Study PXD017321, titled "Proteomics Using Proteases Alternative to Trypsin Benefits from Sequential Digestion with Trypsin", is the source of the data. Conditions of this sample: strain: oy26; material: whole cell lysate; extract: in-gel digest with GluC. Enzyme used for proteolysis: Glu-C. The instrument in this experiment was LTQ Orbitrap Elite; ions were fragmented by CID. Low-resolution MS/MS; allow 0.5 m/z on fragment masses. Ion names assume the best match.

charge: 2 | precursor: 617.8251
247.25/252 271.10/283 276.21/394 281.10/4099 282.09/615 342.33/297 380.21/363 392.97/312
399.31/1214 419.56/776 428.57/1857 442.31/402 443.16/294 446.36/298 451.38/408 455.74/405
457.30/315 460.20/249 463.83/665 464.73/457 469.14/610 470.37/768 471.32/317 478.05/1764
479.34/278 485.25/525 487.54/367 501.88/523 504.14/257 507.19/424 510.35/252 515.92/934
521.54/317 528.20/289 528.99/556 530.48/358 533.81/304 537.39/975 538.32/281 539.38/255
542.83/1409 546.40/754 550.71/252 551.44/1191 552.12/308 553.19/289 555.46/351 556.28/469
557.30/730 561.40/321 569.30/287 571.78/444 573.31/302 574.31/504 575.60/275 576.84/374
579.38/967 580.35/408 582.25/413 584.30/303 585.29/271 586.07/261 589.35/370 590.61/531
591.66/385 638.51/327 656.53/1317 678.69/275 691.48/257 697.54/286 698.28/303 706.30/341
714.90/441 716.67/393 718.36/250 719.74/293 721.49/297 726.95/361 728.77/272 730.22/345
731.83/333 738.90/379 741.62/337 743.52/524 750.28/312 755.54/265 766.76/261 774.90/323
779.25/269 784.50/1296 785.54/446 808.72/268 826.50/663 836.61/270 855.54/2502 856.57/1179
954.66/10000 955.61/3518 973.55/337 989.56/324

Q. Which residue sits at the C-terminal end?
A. Aspartate (D).

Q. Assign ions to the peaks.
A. 281.10 is y2 | 380.21 is y3 | 451.38 is y4 | 579.38 is y5 | 399.31 is b5 | 470.37 is b6 | 557.30 is b7 | 656.53 is b8 | 784.50 is b9 | 855.54 is b10 | 428.57 is b10++ | 954.66 is b11 | 478.05 is b11++ | 551.44 is b12++ | 471.32 is b6 13C | 580.35 is y5 13C | 785.54 is b9 13C | 856.57 is b10 13C | 955.61 is b11 13C

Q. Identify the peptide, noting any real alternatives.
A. KAAGAASVQAVFD
Match probability: 0.99

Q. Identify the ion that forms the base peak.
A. At m/z 954.66: b11, corresponding to the first 11 residues (KAAGAASVQAV), charge 1+.

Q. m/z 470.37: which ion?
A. m/z 470.37 is identified as b6, representing the first 6 residues (KAAGAA), charge 1+.

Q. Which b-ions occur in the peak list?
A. b5, b6, b7, b8, b9, b10, b11 and b12.